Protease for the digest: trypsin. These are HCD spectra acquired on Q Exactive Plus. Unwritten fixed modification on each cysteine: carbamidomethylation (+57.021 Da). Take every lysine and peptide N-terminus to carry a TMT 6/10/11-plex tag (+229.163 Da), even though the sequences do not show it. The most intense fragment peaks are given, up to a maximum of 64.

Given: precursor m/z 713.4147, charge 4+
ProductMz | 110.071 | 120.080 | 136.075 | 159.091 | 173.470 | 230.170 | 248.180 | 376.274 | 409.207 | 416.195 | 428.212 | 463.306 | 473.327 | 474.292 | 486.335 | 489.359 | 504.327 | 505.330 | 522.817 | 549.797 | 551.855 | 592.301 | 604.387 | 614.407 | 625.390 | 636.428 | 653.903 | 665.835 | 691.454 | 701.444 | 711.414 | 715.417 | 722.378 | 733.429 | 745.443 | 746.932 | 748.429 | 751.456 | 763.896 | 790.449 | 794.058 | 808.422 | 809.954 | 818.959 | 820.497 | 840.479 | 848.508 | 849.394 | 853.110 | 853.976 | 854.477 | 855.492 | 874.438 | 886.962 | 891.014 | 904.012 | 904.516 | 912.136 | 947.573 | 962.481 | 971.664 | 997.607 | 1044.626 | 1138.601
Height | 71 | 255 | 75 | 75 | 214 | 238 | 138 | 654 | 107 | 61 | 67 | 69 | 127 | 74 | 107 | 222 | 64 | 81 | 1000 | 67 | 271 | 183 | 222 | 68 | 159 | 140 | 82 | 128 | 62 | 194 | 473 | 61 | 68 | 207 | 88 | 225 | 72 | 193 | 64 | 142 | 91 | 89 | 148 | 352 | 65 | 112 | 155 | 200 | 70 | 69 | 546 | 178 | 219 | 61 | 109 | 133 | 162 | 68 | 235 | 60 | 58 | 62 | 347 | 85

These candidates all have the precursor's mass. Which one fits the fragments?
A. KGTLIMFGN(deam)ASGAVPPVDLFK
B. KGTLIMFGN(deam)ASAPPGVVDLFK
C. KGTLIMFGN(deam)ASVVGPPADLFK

The answer is A. Matched b and y fragment ions: 19 for A, 12 for B and 12 for C.

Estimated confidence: firm, 98%
Matched peaks:
* 376.274 = y1
* 636.428 = y3
* 751.456 = y4
* 947.573 = y6
* 474.292 = y6(2+)
* 1044.626 = y7
* 522.817 = y7(2+)
* 715.417 = y12(2+)
* 971.664 = b5
* 486.335 = b5(2+)
* 551.855 = b6(2+)
* 625.390 = b7(2+)
* 653.903 = b8(2+)
* 711.414 = b9(2+)
* 746.932 = b10(2+)
* 790.449 = b11(2+)
* 818.959 = b12(2+)
* 854.477 = b13(2+)
* 904.012 = b14(2+)
* 505.330 = y2-H2O
* 809.954 = b12-H2O(2+)
* 409.207 = int. PPVD
* 120.080 = imm(F)
* 230.170 = tag ion
* 904.516 = b14(2+) M+1